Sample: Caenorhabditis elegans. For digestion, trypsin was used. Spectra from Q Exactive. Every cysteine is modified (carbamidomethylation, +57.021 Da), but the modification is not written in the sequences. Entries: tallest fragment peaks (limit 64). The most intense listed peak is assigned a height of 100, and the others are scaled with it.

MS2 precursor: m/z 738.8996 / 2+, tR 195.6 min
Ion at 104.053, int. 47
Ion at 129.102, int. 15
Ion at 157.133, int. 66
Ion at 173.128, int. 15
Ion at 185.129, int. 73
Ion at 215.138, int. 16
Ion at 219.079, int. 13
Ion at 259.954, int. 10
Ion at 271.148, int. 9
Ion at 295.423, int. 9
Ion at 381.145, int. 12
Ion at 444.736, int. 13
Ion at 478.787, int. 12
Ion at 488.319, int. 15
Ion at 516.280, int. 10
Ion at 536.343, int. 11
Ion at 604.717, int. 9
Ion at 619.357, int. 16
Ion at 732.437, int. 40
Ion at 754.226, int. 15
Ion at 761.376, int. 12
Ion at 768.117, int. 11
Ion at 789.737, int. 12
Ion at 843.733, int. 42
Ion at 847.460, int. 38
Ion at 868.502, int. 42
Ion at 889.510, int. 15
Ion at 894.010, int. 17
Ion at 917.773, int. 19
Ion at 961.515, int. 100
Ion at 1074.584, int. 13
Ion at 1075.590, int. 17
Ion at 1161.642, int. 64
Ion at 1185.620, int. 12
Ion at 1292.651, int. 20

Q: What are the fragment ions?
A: y8 961.515, b2 185.129, a2 157.133, y10 1161.642, imm(M) 104.053, y6 732.437, y7 847.460, y11 1292.651, y5 619.357, y4 488.319, int(MS) 219.079, y9 1074.584, b5 516.280

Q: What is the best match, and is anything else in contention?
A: ALMSLNDLMSLLR, secure

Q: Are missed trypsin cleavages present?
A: Missed sites: 0.

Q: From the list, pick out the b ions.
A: b2 and b5.

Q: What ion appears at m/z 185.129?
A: m/z 185.129 is identified as b2, representing the first 2 residues (AL), charge 1+.